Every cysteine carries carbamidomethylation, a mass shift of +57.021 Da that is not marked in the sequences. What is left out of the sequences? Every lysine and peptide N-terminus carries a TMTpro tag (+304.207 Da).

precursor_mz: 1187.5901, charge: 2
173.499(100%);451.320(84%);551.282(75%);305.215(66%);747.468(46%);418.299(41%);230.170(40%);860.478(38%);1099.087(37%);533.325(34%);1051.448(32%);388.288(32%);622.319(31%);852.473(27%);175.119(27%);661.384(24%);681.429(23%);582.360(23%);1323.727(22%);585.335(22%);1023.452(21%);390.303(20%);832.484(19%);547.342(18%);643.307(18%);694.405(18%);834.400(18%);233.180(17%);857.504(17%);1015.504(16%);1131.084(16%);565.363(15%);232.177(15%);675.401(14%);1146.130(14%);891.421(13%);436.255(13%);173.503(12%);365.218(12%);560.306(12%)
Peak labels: y1 at 451.320; y2 at 582.360; y3 at 681.429; y9 at 1323.727; b1 at 436.255; b2 at 551.282; b3 at 622.319; b5 at 834.400; b6 at 891.421; b7 at 1051.448; a7 at 1023.452; internal PPAV at 365.218; internal PPAVYD at 643.307; tag ion at 305.215
Candidates:
- MDAPDGCPPAVYDVMK, very high, 99%
Mods: only the fixed ones; Explained intensity: 40%; Bond coverage: 9 of 15; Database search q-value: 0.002; From protein: Tyrosine-protein kinase CSK (Csk, P32577); Protein positions: 405-420

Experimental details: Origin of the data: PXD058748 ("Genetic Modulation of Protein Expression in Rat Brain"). The sample was sourced from Rattus norvegicus. Experimental condition: material: whole brain. The digestion used trypsin. For these measurements the instrument was Orbitrap Fusion and fragmentation was done by HCD.